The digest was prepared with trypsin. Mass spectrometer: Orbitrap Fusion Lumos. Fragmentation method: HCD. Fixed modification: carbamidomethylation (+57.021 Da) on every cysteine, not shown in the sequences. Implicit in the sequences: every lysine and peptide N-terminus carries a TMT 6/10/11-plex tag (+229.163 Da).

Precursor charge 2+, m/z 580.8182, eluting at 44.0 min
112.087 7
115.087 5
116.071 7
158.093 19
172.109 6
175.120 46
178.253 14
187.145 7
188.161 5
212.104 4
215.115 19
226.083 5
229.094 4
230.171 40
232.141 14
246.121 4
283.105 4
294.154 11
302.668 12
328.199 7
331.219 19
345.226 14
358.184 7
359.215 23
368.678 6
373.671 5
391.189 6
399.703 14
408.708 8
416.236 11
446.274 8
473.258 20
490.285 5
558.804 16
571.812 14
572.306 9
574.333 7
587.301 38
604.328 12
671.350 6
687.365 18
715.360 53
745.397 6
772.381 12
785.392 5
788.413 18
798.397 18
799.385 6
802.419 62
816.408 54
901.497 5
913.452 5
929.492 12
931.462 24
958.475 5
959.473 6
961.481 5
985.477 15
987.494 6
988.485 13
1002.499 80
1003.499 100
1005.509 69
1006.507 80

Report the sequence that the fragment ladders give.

The uncharged mass of the precursor at m/z 580.8182 (2+) is 1159.622 Da.

The y ions, taken from the C-terminus, build up from water plus a proton (19.018):
y1 175.120: +156.102 = R
y2 232.141: +57.021 = G
y3 345.226: +113.085 = L/I
y4 446.274: +101.048 = T
y5 574.333: +128.059 = Q
y7 745.397: +171.064 = maybe G + N; order not shown
y8 802.419: +57.022 = G
Gap between the last y ion and the whole peptide (MH+): 358.21 = E with the terminal +229.16

b ladder from the N-terminus, baseline proton = 1.007:
b1 359.215: +358.208 = E with the terminal +229.16
b2 416.236: +57.021 = G
b3 473.258: +57.022 = G
b4 587.301: +114.043 = N
b5 715.360: +128.059 = Q
b6 816.408: +101.048 = T
b7 929.492: +113.084 = L/I
The whole peptide (MH+ - H2O) lies 213.13 above the last b ion, matching maybe G + R, or N + V; order not shown

The spectrum is assigned to EGGNQTIGR, calculated mass 1159.615 Da. The mass differences alone cannot distinguish L from I.

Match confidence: confident
Peak identities: y1 = 175.120, y2 = 232.141, y3 = 345.226, y4 = 446.274, y5 = 574.333, y7 = 745.397, y8 = 802.419, b1 = 359.215, b2 = 416.236, b3 = 473.258, b4 = 587.301, b5 = 715.360, b6 = 816.408, b7 = 929.492, y1-NH3 = 158.093, y2-NH3 = 215.115, y3-NH3 = 328.199, y6-NH3 = 671.350, y8-NH3 = 785.392, b6-H2O = 798.397, b6-NH3 = 799.385, a1 = 331.219, a5 = 687.365, a6 = 788.413, a7 = 901.497, prec-H2O++ = 571.812, prec-NH3++ = 572.306, int(GGN) = 229.094, imm. R-NH3 = 112.087, whole tag = 230.171